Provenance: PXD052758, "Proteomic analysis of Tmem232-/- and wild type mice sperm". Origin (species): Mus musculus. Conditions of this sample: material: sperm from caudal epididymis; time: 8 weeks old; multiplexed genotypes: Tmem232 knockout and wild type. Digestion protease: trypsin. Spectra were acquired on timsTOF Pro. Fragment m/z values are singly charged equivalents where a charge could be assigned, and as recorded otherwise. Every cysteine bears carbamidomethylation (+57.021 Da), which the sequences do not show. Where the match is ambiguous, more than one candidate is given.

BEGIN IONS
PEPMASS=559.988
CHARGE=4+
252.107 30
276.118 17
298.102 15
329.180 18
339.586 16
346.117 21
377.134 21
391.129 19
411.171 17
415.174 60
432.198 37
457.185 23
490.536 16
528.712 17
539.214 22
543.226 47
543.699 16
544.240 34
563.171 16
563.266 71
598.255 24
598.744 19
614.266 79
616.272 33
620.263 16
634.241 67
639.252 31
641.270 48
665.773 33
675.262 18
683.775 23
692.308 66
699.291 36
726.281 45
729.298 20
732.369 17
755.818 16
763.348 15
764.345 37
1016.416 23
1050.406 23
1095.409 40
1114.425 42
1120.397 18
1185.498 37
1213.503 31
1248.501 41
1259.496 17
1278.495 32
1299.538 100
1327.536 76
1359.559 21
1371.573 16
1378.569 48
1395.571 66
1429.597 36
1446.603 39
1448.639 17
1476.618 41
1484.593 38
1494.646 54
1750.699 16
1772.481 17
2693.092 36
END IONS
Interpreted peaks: no assignments
ID: unidentified
Neutral mass: 2235.923 Da